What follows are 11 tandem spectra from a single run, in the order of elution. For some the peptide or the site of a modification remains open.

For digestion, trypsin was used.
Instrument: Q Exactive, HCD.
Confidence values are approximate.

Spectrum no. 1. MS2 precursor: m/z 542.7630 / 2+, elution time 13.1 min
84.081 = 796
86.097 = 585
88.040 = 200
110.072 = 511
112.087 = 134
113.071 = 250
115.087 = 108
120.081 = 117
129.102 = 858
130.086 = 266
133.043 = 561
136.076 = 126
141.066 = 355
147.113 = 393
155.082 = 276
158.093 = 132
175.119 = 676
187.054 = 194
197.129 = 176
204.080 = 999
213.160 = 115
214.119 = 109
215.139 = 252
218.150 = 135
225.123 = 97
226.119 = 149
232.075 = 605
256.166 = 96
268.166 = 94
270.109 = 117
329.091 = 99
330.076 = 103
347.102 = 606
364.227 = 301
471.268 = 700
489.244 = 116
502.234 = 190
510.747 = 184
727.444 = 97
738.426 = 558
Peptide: C[+57.0215]ADPGIPAGAR
P(correct): 90%
Theoretical neutral mass: 1083.5131 Da
Peak assignments: 175.119 y1; 471.268 y5; 738.426 y8; 232.075 b2; 347.102 b3; 158.093 y1-NH3; 329.091 b3-H2O; 133.043 a1; 204.080 a2; 155.082 int PG; 226.119 int PAG; 268.166 int PGI; 270.109 int DPG; 86.097 imm L/I; 88.040 imm D; 112.087 imm R-NH3

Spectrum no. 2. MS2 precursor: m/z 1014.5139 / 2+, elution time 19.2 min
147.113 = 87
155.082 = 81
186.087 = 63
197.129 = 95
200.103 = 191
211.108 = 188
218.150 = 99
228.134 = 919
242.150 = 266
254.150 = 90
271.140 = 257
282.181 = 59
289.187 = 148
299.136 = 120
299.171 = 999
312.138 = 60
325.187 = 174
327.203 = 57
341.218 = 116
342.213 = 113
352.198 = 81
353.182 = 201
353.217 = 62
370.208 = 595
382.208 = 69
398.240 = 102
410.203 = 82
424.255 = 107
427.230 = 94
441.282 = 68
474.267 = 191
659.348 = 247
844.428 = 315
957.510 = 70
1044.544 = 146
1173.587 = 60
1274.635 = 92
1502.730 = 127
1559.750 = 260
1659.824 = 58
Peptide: VQAAVGPMTESLGQGQGQAAK
P(correct): 99%
Theoretical neutral mass: 2027.0106 Da
Peak assignments: 147.113 y1; 218.150 y2; 289.187 y3; 474.267 y5; 659.348 y7; 844.428 y9; 957.510 y10; 1044.544 y11; 1173.587 y12; 1274.635 y13; 1502.730 y15; 1559.750 y16; 228.134 b2; 299.171 b3; 370.208 b4; 211.108 b2-NH3; 352.198 b4-H2O; 353.182 b4-NH3; 342.213 a4; 155.082 int GP; 186.087 int GQ; 200.103 int QA; 242.150 int AAV; 254.150 int VGP; 271.140 int QAA; 325.187 int AVGP

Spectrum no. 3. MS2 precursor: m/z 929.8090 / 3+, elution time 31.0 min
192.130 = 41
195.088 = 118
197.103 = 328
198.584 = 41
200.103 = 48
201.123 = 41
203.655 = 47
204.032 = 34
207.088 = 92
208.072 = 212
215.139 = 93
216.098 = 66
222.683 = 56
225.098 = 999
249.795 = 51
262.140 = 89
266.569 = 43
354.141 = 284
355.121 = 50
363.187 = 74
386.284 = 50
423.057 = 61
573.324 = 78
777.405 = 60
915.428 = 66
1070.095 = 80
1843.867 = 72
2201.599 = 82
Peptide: SHELISQAQGYLEEGKTEITPLTDK
P(correct): 60%
Peak assignments: 262.140 y2; 363.187 y3; 573.324 y5; 225.098 b2; 354.141 b3; 207.088 b2-H2O; 197.103 a2; 200.103 int QA; 201.123 int IS; 215.139 int IT; 216.098 int SQ

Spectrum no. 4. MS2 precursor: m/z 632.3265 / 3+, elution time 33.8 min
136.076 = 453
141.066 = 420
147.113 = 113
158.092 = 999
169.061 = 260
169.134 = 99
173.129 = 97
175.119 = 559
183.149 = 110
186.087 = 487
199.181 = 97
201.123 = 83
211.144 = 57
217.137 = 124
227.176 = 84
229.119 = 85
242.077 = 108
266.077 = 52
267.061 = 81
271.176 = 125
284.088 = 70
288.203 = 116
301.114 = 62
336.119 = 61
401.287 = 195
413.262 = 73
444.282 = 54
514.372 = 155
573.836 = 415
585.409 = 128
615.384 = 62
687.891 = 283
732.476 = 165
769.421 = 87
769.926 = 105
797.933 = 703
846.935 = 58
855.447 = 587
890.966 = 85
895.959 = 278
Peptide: NADGYIDREEFAIIIR
P(correct): 99%
Theoretical neutral mass: 1893.9585 Da
Peak assignments: 175.119 y1; 288.203 y2; 401.287 y3; 514.372 y4; 585.409 y5; 732.476 y6; 573.836 y9²⁺; 687.891 y11²⁺; 769.421 y12²⁺; 797.933 y13²⁺; 855.447 y14²⁺; 890.966 y15²⁺; 186.087 b2; 301.114 b3; 271.176 y2-NH3; 846.935 y14-NH3²⁺; 169.061 b2-NH3; 284.088 b3-NH3; 158.092 a2; 199.181 int II-CO; 201.123 int ID-CO; 227.176 int II; 229.119 int ID; 336.119 int DGY; 136.076 imm Y; 769.926 y12²⁺ isotope

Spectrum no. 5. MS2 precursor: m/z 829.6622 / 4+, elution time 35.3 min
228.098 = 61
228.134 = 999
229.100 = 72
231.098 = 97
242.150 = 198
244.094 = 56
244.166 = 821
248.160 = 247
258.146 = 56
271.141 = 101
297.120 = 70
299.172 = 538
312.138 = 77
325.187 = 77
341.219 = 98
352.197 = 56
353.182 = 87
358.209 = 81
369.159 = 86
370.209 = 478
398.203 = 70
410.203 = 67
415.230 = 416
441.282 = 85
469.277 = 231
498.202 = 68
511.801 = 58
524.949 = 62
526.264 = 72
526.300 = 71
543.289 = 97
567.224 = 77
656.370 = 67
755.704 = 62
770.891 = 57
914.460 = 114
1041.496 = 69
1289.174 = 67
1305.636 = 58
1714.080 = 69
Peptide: VQAAVGPMTESLGEGQGQAAKDYIEELQGNPK
P(correct): 90%
Theoretical neutral mass: 3314.6089 Da
Peak assignments: 244.166 y2; 358.209 y3; 415.230 y4; 543.289 y5; 656.370 y6; 914.460 y8; 1305.636 y11; 228.134 b2; 299.172 b3; 370.209 b4; 469.277 b5; 526.300 b6; 398.203 y4-NH3; 526.264 y5-NH3; 352.197 b4-H2O; 353.182 b4-NH3; 441.282 a5; 229.100 int PM; 231.098 int TE; 242.150 int LQ; 244.094 int GEG; 258.146 int SLG; 271.141 int QAA; 325.187 int AVGP

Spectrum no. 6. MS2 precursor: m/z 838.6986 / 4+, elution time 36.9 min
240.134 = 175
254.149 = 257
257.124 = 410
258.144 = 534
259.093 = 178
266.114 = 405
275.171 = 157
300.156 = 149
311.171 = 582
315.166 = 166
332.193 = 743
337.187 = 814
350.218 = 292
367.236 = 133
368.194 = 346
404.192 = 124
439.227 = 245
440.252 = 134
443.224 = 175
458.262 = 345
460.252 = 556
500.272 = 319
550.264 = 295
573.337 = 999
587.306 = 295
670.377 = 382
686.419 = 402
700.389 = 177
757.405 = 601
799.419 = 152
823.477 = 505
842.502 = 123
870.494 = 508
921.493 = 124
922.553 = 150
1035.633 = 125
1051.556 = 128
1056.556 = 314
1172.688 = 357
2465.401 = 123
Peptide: SLKEELGIEGPVNAAFVC[+57.0215]AGHHIVHIIQGQK
P(correct): 99%
Theoretical neutral mass: 3350.7558 Da
Peak assignments: 275.171 y2; 332.193 y3; 460.252 y4; 573.337 y5; 686.419 y6; 823.477 y7; 922.553 y8; 1035.633 y9; 1172.688 y10; 799.419 y14²⁺; 458.262 b4; 587.306 b5; 700.389 b6; 757.405 b7; 870.494 b8; 500.272 b9²⁺; 1056.556 b10; 258.144 y2-NH3; 315.166 y3-NH3; 443.224 y4-NH3; 440.252 b4-H2O; 842.502 a8; 254.149 int GPV; 257.124 int NAA; 259.093 int EE; 300.156 int ELG; 311.171 int PVN; 350.218 int HIV; 368.194 int GPVN; 404.192 int NAAF

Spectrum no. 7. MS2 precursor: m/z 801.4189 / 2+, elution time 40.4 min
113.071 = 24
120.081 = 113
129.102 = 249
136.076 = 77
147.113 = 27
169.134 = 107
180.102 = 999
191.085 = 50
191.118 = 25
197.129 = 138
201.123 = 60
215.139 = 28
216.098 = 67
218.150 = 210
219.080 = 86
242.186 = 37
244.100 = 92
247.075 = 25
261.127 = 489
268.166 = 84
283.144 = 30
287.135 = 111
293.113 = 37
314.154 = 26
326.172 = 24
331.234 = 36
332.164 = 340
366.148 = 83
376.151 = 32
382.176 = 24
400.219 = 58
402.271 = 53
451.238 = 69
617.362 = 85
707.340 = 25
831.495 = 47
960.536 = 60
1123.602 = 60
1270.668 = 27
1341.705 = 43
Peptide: LM[+15.9949]AFYETISQAIKA
P(correct): 99%
Theoretical neutral mass: 1600.8171 Da
Peak assignments: 218.150 y2; 331.234 y3; 402.271 y4; 617.362 y6; 831.495 y8; 960.536 y9; 1123.602 y10; 1270.668 y11; 1341.705 y12; 261.127 b2; 332.164 b3; 201.123 y2-NH3; 197.129 b2-CH4SO; 268.166 b3-CH4SO; 314.154 b3-H2O; 707.340 b6-CH4SO; 191.085 int M[+15.9949]A-CO; 215.139 int TI; 216.098 int SQ; 219.080 int M[+15.9949]A; 242.186 int IK; 287.135 int SQA; 293.113 int YE; 366.148 int M[+15.9949]AF; 382.176 int AFY; 400.219 int ISQA; 120.081 imm F; 136.076 imm Y

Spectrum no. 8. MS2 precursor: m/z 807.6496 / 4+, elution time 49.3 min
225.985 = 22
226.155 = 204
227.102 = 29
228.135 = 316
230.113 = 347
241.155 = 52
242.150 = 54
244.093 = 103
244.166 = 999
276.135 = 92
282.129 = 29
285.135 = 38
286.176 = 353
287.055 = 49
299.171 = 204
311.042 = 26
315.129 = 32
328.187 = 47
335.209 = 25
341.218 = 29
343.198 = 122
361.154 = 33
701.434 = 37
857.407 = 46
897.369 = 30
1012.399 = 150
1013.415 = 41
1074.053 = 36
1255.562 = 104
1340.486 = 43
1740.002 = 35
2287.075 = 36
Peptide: SVVLDQANNFQAMTQLVIPEGDHFVDDPK
P(correct): 60%
Peak assignments: 244.166 y2; 857.407 y7; 1255.562 y11; 2287.075 y20; 286.176 b3; 226.155 y2-H2O; 227.102 int PE; 230.113 int TQ; 242.150 int QL; 244.093 int DQ; 276.135 int FQ; 285.135 int HF; 315.129 int DQA; 328.187 int VLD; 341.218 int QLV; 343.198 int TQL; 361.154 int MTQ

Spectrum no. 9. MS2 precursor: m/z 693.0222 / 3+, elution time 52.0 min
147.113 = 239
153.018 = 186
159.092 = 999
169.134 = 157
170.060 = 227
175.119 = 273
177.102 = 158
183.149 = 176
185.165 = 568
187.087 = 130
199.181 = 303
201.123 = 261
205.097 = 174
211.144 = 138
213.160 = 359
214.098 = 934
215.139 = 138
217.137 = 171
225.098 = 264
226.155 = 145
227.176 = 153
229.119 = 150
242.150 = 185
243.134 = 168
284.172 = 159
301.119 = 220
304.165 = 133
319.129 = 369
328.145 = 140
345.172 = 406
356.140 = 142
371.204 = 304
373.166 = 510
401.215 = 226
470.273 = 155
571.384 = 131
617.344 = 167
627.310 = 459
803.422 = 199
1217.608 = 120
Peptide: WWIVGFATNAQWFVSHK
P(correct): 99%
Theoretical neutral mass: 2076.0370 Da
Peak assignments: 147.113 y1; 284.172 y2; 371.204 y3; 470.273 y4; 617.344 y5; 803.422 y6; 1217.608 y10; 373.166 b2; 177.102 y3-H2O²⁺; 345.172 a2; 304.165 int VGF; 159.092 imm W

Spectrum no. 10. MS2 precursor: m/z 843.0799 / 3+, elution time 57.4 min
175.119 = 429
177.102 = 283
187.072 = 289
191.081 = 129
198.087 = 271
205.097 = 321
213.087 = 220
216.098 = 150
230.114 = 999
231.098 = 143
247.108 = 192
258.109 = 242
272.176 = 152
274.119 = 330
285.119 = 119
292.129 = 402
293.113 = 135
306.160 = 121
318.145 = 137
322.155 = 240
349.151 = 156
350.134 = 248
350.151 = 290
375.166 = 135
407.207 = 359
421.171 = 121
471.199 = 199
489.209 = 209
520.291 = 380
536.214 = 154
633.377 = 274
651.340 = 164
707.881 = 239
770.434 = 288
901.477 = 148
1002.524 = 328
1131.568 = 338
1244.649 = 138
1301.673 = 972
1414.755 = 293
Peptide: SGFGSAAGEYWLGLETMHLLTMR
P(correct): 99%
Theoretical neutral mass: 2526.2036 Da
Peak assignments: 175.119 y1; 306.160 y2; 407.207 y3; 520.291 y4; 633.377 y5; 770.434 y6; 901.477 y7; 1002.524 y8; 1131.568 y9; 1244.649 y10; 1301.673 y11; 651.340 y11²⁺; 1414.755 y12; 707.881 y12²⁺; 292.129 b3; 349.151 b4; 274.119 b3-H2O; 489.209 b6-H2O; 177.102 int GF-CO; 187.072 int GE; 198.087 int GSA-H2O; 205.097 int GF; 213.087 int ET-H2O; 216.098 int GSA; 230.114 int SAA; 231.098 int ET; 258.109 int AGE; 293.113 int EY; 322.155 int YW-CO; 350.134 int GEY; 350.151 int YW; 421.171 int AGEY; 536.214 int GEYW

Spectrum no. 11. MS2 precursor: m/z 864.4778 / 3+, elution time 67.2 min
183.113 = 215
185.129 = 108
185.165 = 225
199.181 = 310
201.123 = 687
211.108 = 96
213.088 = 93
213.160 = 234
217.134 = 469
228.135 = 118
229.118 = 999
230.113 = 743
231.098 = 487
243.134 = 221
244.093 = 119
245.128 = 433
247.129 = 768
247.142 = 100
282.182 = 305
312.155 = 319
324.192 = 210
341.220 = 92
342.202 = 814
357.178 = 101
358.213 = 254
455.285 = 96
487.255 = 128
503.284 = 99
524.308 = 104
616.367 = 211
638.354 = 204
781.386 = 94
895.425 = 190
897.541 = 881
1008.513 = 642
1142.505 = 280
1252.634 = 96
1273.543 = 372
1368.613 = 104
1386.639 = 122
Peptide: NTDSHLINLPFLESLPAILENIK
P(correct): 90%
Theoretical neutral mass: 2590.4007 Da
Peak assignments: 503.284 y4; 616.367 y5; 897.541 y8; 781.386 b7; 895.425 b8; 1008.513 b9; 1252.634 b11